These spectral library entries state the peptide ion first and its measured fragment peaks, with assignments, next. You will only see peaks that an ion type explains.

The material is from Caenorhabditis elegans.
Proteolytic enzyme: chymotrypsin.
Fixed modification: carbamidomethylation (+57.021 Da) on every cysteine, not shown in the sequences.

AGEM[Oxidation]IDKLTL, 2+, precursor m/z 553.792
{129.066, 36%} "b(2)"
{132.102, 57%} "y(1)"
{215.140, 40%} "y(2)-H2O"
{233.150, 100%} "y(2)"
{258.109, 73%} "b(3)"
{334.108, 45%} "internal-GEM[Oxidation]"
{341.147, 12%} "b(4)-CH4SO"
{357.215, 46%} "internal-IDK"
{376.155, 22%} "internal-M[Oxidation]ID"
{405.146, 61%} "b(4)"
{458.263, 20%} "internal-DKLT"
{470.300, 32%} "internal-IDKL"
{474.331, 21%} "y(4)"
{490.235, 34%} "a(5)"
{504.250, 12%} "internal-M[Oxidation]IDK"
{518.231, 22%} "b(5)"
{569.259, 13%} "b(6)-CH4SO"
{571.347, 39%} "y(5)-H2O"
{589.358, 52%} "y(5)"
{633.258, 30%} "b(6)"
{684.431, 12%} "y(6)-H2O"
{702.443, 35%} "y(6)"
{761.354, 26%} "b(7)"
{785.479, 24%} "y(7)-CH4SO"
{810.440, 41%} "b(8)-CH4SO"
{846.443, 21%} "a(8)"
{849.479, 20%} "y(7)"
{874.439, 34%} "b(8)"
{911.490, 12%} "b(9)-CH4SO"
{971.546, 13%} "y(9)-CH4SO"
{975.486, 13%} "b(9)"
Estimated confidence: 99%

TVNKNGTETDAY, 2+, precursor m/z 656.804
{136.076, 17%} "immonium Y"
{159.077, 5%} "internal-GT"
{173.129, 100%} "a(2)"
{182.081, 38%} "y(1)"
{187.072, 5%} "internal-DA"
{201.124, 25%} "b(2)"
{213.087, 2%} "internal-TE-H2O"
{217.082, 10%} "internal-TD"
{231.098, 3%} "internal-TE"
{243.146, 11%} "internal-NK"
{253.119, 15%} "y(2)"
{270.109, 2%} "internal-GTE-H2O"
{288.120, 4%} "internal-GTE"
{315.167, 3%} "b(3)"
{357.189, 3%} "internal-NKN"
{402.162, 2%} "internal-NGTE"
{443.262, 2%} "b(4)"
{539.295, 2%} "b(5)-H2O"
{557.305, 4%} "b(5)"
{614.327, 2%} "b(6)"
{697.365, 2%} "b(7)-H2O"
{715.375, 2%} "b(7)"
{826.408, 3%} "b(8)-H2O"
{827.389, 2%} "b(8)-NH3"
{844.418, 3%} "b(8)"
{998.444, 3%} "y(9)"
{1042.481, 2%} "b(10)-H2O"
{1043.469, 3%} "b(10)-NH3"
{1060.490, 5%} "b(10)"
{1094.475, 2%} "y(10)-H2O"
{1112.484, 7%} "y(10)"
Estimated confidence: 99%

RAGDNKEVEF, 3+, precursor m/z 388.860
{120.081, 100%} "immonium F"
{166.087, 65%} "y(1)"
{201.124, 13%} "internal-EV-CO"
{228.146, 4%} "b(2)"
{229.119, 4%} "internal-EV"
{277.119, 12%} "y(2)-H2O"
{285.167, 10%} "b(3)"
{312.664, 3%} "b(6)-H2O²⁺"
{383.168, 11%} "b(4)-NH3"
{400.195, 56%} "b(4)"
{496.227, 5%} "b(5)-H2O"
{514.238, 49%} "b(5)"
{625.306, 17%} "b(6)-NH3"
{642.333, 15%} "b(6)"
{743.380, 16%} "a(7)"
{753.365, 35%} "b(7)-H2O"
{771.376, 23%} "b(7)"
{842.449, 4%} "a(8)"
{870.444, 3%} "b(8)"
Estimated confidence: 99%

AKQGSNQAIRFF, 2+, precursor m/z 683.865
{120.081, 7%} "immonium F"
{166.087, 3%} "y(1)"
{182.129, 3%} "b(2)-H2O"
{200.140, 23%} "b(2)"
{310.188, 4%} "b(3)-H2O"
{313.154, 3%} "y(2)"
{328.199, 13%} "b(3)"
{452.229, 3%} "y(3)-NH3"
{469.257, 15%} "y(3)"
{527.795, 5%} "b(10)²⁺"
{582.342, 11%} "y(4)"
{653.380, 13%} "y(5)"
{675.354, 4%} "precursor-NH3²⁺"
{764.409, 4%} "y(6)-NH3"
{781.438, 10%} "y(6)"
{895.479, 11%} "y(7)"
{982.513, 15%} "y(8)"
{1022.507, 4%} "y(9)-NH3"
{1039.535, 100%} "y(9)"
{1149.584, 23%} "y(10)-H2O"
{1150.568, 25%} "y(10)-NH3"
{1167.592, 81%} "y(10)"
{1295.689, 8%} "y(11)"
Estimated confidence: 99%

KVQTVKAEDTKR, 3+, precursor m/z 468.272
{175.119, 28%} "y(1)"
{200.139, 3%} "internal-KA"
{200.176, 4%} "a(2)"
{211.144, 4%} "b(2)-NH3"
{212.103, 10%} "internal-QT-H2O"
{228.134, 12%} "internal-VQ"
{228.171, 11%} "b(2)"
{230.114, 8%} "internal-QT"
{230.150, 3%} "internal-TK"
{303.214, 6%} "y(2)"
{311.172, 16%} "internal-VQT-H2O"
{315.664, 4%} "y(5)-H2O²⁺"
{329.182, 13%} "internal-VQT"
{356.230, 5%} "b(3)"
{369.238, 3%} "b(7)-H2O²⁺"
{387.235, 4%} "y(3)-NH3"
{404.262, 42%} "y(3)"
{439.267, 6%} "b(4)-H2O"
{440.250, 3%} "b(4)-NH3"
{473.770, 7%} "y(8)²⁺"
{519.290, 25%} "y(4)"
{528.352, 5%} "a(5)"
{538.336, 6%} "b(5)-H2O"
{556.347, 10%} "b(5)"
{630.322, 5%} "y(5)-H2O"
{648.332, 42%} "y(5)"
{701.359, 5%} "y(6)-H2O"
{719.369, 100%} "y(6)"
{829.453, 4%} "y(7)-H2O"
{830.439, 6%} "y(7)-NH3"
{847.465, 61%} "y(7)"
{946.533, 18%} "y(8)"
{1047.580, 29%} "y(9)"
{1157.629, 23%} "y(10)-H2O"
{1175.642, 10%} "y(10)"
{1274.708, 15%} "y(11)"
Estimated confidence: 99%

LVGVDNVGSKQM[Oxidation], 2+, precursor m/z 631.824
{185.165, 100%} "a(2)"
{213.160, 42%} "b(2)"
{255.146, 10%} "internal-GSK-H2O"
{270.182, 39%} "b(3)"
{272.124, 6%} "internal-GVD"
{273.156, 12%} "internal-GSK"
{276.102, 18%} "y(2)-H2O"
{294.112, 21%} "y(2)"
{329.146, 10%} "internal-VDN"
{358.209, 5%} "y(3)-CH4SO"
{371.193, 6%} "internal-VGVD"
{386.168, 11%} "internal-GVDN"
{401.215, 15%} "internal-GSKQ"
{422.207, 22%} "y(3)"
{502.262, 11%} "y(5)-CH4SO"
{509.239, 16%} "y(4)"
{548.250, 6%} "y(5)-H2O"
{566.261, 72%} "y(5)"
{665.329, 16%} "y(6)"
{715.375, 5%} "y(7)-CH4SO"
{779.372, 13%} "y(7)"
{830.399, 9%} "y(8)-CH4SO"
{894.397, 21%} "y(8)"
{986.488, 11%} "y(10)-CH4SO"
{1050.486, 20%} "y(10)"
Estimated confidence: 99%